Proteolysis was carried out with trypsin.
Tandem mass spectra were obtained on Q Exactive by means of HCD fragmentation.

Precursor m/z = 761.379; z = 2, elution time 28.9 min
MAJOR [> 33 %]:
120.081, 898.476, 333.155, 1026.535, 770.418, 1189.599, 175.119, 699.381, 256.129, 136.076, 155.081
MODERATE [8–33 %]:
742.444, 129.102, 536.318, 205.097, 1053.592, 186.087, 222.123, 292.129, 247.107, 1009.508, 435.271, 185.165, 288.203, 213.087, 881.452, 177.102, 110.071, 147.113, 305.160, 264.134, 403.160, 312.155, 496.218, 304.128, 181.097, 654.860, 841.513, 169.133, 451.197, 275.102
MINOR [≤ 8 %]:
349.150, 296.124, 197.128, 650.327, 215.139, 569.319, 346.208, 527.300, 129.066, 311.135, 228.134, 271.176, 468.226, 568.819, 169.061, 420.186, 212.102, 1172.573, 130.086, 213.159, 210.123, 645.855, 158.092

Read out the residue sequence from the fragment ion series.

The precursor at m/z 761.379 with charge 2+ has a neutral mass of 1520.743 Da.

y ladder, starting at 19.018 for water plus a proton, read from the C-terminus:
y1 175.119: +156.101 = R
y2 288.203: +113.084 = L/I
y3 435.271: +147.068 = F
y4 536.318: +101.047 = T
y5 699.381: +163.063 = Y
y6 770.418: +71.037 = A
y7 898.476: +128.058 = Q
y8 1026.535: +128.059 = Q
y9 1189.599: +163.064 = Y
From the final y ion to the full peptide (MH+): 332.15 = an open gap

Starting from a proton (1.007), the b series reads from the N-terminus:
b2 205.097: +204.090 = maybe F + G; order not shown
b3 333.155: +128.058 = Q
b4 496.218: +163.063 = Y

Reading, N- to C-terminus: <gap 204.090>QYQQAYTFLR (unresolved stretches are given as masses). Leu and Ile weigh the same, so both are written L.

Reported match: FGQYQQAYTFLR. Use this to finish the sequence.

Gap 204.090 -> FG (204.090)
Whole peptide: calculated 1520.741 Da, measured 1520.743.

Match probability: 99%
Fragment annotation: 175.12 [y1], 288.20 [y2], 435.27 [y3], 536.32 [y4], 699.38 [y5], 770.42 [y6], 898.48 [y7], 1026.54 [y8], 1189.60 [y9], 205.10 [b2], 333.16 [b3], 496.22 [b4], 158.09 [y1-NH3], 271.18 [y2-NH3], 881.45 [y7-NH3], 1009.51 [y8-NH3], 1172.57 [y9-NH3], 650.33 [y10-H2O^2], 177.10 [a2], 305.16 [a3], 468.23 [a4], 186.09 [internal-GQ], 264.13 [internal-QY-CO], 292.13 [internal-QY], 349.15 [internal-GQY], 420.19 [internal-QYQ], 120.08 [F immonium], 136.08 [Y immonium]
Another precursor seems to contribute: IVPGTPDVPSIVGAAK (2+), giving 147.11 [y1], 213.16 [b2], 346.21 [y4], 742.44 [y8], 841.51 [y9], 1053.59 [y11]